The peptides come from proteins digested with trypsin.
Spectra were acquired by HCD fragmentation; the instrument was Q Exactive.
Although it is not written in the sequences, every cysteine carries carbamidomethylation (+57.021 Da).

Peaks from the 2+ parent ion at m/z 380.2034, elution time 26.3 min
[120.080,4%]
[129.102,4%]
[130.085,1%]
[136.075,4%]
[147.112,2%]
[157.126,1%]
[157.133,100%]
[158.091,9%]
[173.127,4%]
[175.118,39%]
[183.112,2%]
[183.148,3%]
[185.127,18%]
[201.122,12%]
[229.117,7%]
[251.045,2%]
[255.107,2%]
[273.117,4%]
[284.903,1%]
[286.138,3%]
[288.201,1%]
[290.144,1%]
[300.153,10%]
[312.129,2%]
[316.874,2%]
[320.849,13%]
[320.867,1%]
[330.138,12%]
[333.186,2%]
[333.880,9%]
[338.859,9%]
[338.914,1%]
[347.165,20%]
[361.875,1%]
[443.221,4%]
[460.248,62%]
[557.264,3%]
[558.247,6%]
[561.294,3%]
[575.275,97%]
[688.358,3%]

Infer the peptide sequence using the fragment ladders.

The 2+ precursor at m/z 380.2034 corresponds to a neutral mass of 758.392 Da.

y ladder, read from the C-terminal end, beginning with water plus a proton (19.018):
y1 175.118: +156.100 = R
y2 290.144: +115.026 = D
y3 347.165: +57.021 = G
y4 460.248: +113.083 = L/I
y5 575.275: +115.027 = D
y6 688.358: +113.083 = L/I
Final y -> MH+: 71.04 = A

b ions, from the N-terminus, starting at a proton (1.007):
b2 185.127: +184.120 = a gap, perhaps A + L/I
b3 300.153: +115.026 = D

This spectrum was matched to AIDLGDR, which has a computed mass of 758.392 Da. The ladders do not distinguish L from I.

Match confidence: 99%
Fragment annotation: y1 175.118, y2 290.144, y3 347.165, y4 460.248, y5 575.275, y6 688.358, b2 185.127, b3 300.153, y1-NH3 158.091, y2-NH3 273.117, y3-NH3 330.138, y4-NH3 443.221, y5-H2O 557.264, y5-NH3 558.247, a2 157.133, ID-CO internal 201.122, ID internal 229.117, DLG internal 286.138